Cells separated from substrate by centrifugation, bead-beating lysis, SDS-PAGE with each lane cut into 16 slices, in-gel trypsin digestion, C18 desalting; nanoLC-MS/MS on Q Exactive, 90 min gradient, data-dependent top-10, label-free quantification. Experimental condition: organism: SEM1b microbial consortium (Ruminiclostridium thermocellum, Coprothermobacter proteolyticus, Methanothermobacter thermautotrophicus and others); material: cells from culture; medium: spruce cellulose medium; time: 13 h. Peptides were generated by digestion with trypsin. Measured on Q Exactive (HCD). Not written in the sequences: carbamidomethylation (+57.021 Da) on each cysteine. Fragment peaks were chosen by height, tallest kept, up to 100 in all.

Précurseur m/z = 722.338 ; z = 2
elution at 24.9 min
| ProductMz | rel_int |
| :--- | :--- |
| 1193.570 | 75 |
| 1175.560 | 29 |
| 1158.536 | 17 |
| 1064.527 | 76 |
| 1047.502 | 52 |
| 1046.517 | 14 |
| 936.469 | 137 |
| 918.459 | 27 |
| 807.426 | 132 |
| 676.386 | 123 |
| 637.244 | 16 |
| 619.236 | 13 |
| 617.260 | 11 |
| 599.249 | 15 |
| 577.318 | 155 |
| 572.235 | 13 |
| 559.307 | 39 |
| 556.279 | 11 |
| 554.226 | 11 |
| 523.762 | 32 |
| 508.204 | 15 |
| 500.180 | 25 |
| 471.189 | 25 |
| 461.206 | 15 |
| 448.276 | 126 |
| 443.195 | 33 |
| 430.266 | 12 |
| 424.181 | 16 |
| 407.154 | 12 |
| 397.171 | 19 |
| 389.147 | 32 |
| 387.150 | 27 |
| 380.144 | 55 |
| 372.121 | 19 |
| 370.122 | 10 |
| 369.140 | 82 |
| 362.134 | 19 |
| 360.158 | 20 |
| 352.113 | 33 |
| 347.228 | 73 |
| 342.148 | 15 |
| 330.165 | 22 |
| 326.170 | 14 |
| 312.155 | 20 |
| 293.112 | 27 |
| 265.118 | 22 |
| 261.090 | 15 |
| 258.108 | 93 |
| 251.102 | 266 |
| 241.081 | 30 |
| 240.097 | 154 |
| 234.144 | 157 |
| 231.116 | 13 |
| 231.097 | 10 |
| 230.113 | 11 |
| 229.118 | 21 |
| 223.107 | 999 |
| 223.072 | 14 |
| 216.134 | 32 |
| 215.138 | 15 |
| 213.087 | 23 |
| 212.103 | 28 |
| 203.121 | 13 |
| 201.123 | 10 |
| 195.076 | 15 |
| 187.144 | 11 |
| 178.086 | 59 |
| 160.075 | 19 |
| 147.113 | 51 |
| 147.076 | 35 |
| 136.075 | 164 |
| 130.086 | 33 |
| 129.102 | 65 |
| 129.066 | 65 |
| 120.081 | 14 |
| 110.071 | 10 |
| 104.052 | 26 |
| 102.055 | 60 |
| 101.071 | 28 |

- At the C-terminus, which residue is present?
  K, lysine.

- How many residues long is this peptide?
  Length: 12 residues.

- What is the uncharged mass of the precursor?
  It is 1442.661 Da, since (m/z − 1.00728) × 2 gives that value.

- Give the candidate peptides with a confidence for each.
    SYEQEMVETLSK: 99%

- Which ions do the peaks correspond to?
  immonium Q: 101.071
immonium E: 102.055
immonium M: 104.052
y1-H2O: 129.102
y1-NH3: 130.086
immonium Y: 136.075
y1: 147.113
internal-TL-CO: 187.144
internal-LS: 201.123
internal-MV-CO: 203.121
internal-ET-H2O: 213.087
internal-TL: 215.138
y2-H2O: 216.134
a2: 223.107
internal-VE: 229.118
internal-EQ-CO: 230.113
internal-ET: 231.097
internal-MV: 231.116
y2: 234.144
internal-EQ-H2O: 240.097
b2: 251.102
internal-EQ: 258.108
internal-EM: 261.090
internal-YE-CO: 265.118
internal-YE: 293.112
internal-VET-H2O: 312.155
internal-VET: 330.165
internal-EMV-H2O: 342.148
y3: 347.228
internal-EMV: 360.158
b3-H2O: 362.134
internal-EQE-H2O: 369.140
b3: 380.144
internal-EQE: 387.150
internal-QEM: 389.147
y4-H2O: 430.266
y4: 448.276
internal-MVET: 461.206
b4: 508.204
y9-H2O²⁺: 523.762
y5-H2O: 559.307
y5: 577.318
b5-H2O: 619.236
b5: 637.244
y6: 676.386
y7: 807.426
y8-H2O: 918.459
y8: 936.469
y9-H2O: 1046.517
y9-NH3: 1047.502
y9: 1064.527
y10-H2O: 1175.560
y10: 1193.570

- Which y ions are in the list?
  y1, y2, y3, y4, y5, y6, y7, y8, y9 and y10.